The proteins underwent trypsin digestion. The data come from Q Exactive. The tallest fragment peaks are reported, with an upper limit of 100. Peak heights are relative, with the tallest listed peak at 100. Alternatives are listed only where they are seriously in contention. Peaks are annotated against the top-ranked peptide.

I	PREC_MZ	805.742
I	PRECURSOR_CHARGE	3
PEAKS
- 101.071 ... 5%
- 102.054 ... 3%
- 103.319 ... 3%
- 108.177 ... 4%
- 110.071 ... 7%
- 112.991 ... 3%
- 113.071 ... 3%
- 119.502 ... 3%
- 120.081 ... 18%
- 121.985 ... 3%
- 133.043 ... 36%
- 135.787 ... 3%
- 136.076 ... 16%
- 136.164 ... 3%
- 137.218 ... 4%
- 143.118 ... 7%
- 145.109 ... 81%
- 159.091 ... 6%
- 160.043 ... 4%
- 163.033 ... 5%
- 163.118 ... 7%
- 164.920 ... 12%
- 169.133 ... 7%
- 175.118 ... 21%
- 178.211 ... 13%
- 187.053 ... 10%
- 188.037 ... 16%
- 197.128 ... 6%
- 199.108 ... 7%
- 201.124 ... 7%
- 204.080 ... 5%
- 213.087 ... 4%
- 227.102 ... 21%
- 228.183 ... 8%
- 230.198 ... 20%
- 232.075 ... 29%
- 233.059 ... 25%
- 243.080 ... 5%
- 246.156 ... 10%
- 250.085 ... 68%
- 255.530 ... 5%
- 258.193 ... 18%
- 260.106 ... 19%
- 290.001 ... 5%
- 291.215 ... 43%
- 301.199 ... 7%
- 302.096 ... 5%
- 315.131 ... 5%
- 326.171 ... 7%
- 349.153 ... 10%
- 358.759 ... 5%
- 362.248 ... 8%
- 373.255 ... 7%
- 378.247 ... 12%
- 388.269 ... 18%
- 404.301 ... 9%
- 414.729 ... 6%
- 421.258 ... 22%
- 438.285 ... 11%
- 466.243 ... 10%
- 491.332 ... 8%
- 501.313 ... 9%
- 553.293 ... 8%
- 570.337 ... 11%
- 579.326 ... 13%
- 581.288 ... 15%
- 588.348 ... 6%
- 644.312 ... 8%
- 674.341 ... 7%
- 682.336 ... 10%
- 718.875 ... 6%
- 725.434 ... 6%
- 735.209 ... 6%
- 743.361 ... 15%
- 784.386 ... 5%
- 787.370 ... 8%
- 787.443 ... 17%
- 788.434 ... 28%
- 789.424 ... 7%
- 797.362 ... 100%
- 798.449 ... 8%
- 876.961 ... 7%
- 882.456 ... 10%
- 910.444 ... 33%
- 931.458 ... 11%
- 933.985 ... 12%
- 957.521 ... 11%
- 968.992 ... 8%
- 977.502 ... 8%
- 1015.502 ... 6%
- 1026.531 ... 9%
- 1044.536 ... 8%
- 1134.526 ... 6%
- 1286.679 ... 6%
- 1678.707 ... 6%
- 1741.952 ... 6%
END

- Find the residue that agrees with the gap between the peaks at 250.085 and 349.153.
  Delta = 99.068; match: valine (V) (residue mass 99.068).

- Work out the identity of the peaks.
  250.085 y2; 349.153 y3; 258.193 b1; 421.258 b2; 581.288 b3; 682.336 b4; 797.362 b5; 910.444 b6; 933.985 b13++; 977.502 b14++; 232.075 y2-H2O; 968.992 b14-NH3++; 230.198 a1; 553.293 a3; 882.456 a6; 501.313 int. DLK[+144.1021]; 588.348 int. LK[+144.1021]DS; 133.043 imm. C(cam); 136.076 imm. Y; 145.109 intact tag

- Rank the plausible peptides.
  [+144.1021]-IYC[+57.0215]TDLLNNDLK[+144.1021]DSIVC[+57.0215]A (99%)

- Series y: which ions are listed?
  y2 and y3.

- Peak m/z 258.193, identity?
  The ion observed at m/z 258.193 is b1. It represents the first residue (I), charge 1+.

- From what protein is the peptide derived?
  Sperm acrosome membrane-associated protein 3 (Spaca3, Q9D9X8), residues 170 to 187.